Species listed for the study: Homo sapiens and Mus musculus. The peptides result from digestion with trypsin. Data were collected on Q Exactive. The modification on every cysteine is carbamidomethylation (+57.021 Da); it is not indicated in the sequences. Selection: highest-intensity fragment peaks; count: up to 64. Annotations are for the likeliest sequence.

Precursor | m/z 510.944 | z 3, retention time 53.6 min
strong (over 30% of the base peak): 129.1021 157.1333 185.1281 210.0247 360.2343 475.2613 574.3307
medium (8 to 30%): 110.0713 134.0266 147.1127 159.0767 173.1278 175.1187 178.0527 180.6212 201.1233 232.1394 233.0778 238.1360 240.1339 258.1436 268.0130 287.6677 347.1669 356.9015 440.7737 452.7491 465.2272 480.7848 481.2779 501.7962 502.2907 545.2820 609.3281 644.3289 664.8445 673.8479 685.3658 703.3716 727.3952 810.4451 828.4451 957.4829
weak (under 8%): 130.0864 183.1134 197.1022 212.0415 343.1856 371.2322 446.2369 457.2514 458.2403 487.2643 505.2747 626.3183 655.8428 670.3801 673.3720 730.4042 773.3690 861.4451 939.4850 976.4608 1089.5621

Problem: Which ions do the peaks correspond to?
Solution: 129.1021 [y1-H2O+], 130.0864 [y1-NH3+], 147.1127 [y1+], 157.1333 [a2+], 159.0767 [int GT], 180.6212 [y3++], 185.1281 [b2+], 238.1360 [y4++], 240.1339 [int EK-H2O], 258.1436 [int EK], 287.6677 [y5++], 343.1856 [y6-H2O++], 360.2343 [y3+], 457.2514 [y4-H2O+], 458.2403 [y4-NH3+], 475.2613 [y4+], 487.2643 [y13+++], 505.2747 [prec-NH3+++], 545.2820 [y10++], 574.3307 [y5+], 609.3281 [y11++], 664.8445 [y12-H2O++], 670.3801 [b6+], 673.8479 [y12++], 685.3658 [y6-H2O+], 703.3716 [y6+], 727.3952 [b7+], 730.4042 [y13++], 810.4451 [b8-H2O+], 828.4451 [b8+], 861.4451 [y8+], 939.4850 [b9-H2O+], 957.4829 [b9+], 976.4608 [y9+], 1089.5621 [y10+]

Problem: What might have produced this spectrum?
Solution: ALEKLDGTEVN[+0.9840]GRK (prob. 0.99)